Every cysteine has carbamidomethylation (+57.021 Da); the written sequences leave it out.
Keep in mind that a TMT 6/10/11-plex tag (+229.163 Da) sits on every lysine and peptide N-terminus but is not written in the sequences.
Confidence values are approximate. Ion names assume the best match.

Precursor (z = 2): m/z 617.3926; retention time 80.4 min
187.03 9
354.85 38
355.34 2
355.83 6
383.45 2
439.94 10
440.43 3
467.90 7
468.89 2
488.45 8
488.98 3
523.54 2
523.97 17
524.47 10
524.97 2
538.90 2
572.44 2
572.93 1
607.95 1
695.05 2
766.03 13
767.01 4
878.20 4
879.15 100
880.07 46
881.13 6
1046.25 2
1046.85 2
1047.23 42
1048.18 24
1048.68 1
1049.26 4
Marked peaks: [(187.03, "y2"), (354.85, "y4"), (467.90, "y5"), (695.05, "b5"), (766.03, "b6"), (879.15, "b7"), (1047.23, "b9"), (468.89, "y5 13C"), (767.01, "b6 13C"), (880.07, "b7 13C"), (1048.18, "b9 13C")]
Hits:
* LAPALALPAPA	moderate, 70%
* something unlisted	very weak, 30%
Precursor neutral mass: 1232.771 Da

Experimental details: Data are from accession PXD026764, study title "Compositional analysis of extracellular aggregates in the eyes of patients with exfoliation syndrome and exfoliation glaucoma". The sample analysed here came from Homo sapiens. Sample details: material: lens capsule; fraction: 29% acetonitrile elution step. For digestion, trypsin was used. Fragment spectra were generated by CID and measured on Orbitrap Fusion. MS2 resolution: low (0.5 m/z tolerance).